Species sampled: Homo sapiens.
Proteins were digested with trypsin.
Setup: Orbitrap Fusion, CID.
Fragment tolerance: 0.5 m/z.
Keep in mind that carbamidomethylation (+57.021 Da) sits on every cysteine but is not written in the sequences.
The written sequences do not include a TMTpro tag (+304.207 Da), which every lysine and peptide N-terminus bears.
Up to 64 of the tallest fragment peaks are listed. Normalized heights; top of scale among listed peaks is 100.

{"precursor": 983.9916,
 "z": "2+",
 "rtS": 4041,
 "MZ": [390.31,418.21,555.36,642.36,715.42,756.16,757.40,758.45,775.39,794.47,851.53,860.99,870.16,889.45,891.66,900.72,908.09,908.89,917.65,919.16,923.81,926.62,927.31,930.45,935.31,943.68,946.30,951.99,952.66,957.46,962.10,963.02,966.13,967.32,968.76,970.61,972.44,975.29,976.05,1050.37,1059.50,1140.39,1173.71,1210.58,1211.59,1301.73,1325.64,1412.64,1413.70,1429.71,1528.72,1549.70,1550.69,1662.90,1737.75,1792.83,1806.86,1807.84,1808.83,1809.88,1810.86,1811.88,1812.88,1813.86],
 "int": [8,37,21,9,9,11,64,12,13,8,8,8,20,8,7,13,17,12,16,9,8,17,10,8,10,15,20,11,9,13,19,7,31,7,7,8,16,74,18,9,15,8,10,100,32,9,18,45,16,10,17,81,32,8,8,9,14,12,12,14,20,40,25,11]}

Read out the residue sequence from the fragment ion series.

The precursor m/z of 983.9916 at charge 2+ translates to a neutral mass of 1965.969 Da.

Series: y; read from: C-terminus; start: water plus a proton (19.018):
y 794.47: +775.45 = an unassigned stretch
y 1210.58: +416.11 = an unassigned stretch
y 1325.64: +115.06 = D
y 1412.64: +87.00 = S
y 1549.70: +137.06 = H
How far from the last y ion to MH+? 417.28 = L/I with the terminal +304.21

For the b series, read from the N-terminus and start from a proton (1.007):
b1 418.21: +417.20 = L/I with the terminal +304.21
b2 555.36: +137.15 = H
b3 642.36: +87.00 = S
b4 757.40: +115.04 = D
b 1059.50: +302.10 = an unassigned stretch
b 1173.71: +114.21 = N
b 1301.73: +128.02 = Q
b 1429.71: +127.98 = Q
b 1528.72: +99.01 = V
b 1792.83: +264.11 = a gap that may be T + Y (this step gives no order)
Final b -> MH+ less water: 156.14 = R

Partial sequence: LHSD{302.10}NQQV{264.11}R. Read L as L or I.

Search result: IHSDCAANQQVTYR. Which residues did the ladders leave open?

Gap 302.10 -> C(cam)AA (302.105)
Gap 264.11 -> TY (264.111)
Calculated mass 1965.965 Da; observed 1965.969 Da.

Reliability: confident, 99%
Assignments:
- y10, 1210.58
- y13, 1549.70
- prec-H2O++, 975.29
- b4, 757.40
- y12, 1412.64
- b1, 418.21
- y10 M+1, 1211.59
- y13 M+1, 1550.69
- b2, 555.36
- y11, 1325.64
- b11, 1528.72
- y12 M+1, 1413.70
- b7, 1059.50
- y13++, 775.39
- b4 M+1, 758.45
- b8, 1173.71
- b10, 1429.71
- b9, 1301.73
- b13, 1792.83
- b10++, 715.42
- b3, 642.36
- b6-H2O, 970.61
- a5, 889.45
- a1, 390.31
- y6, 794.47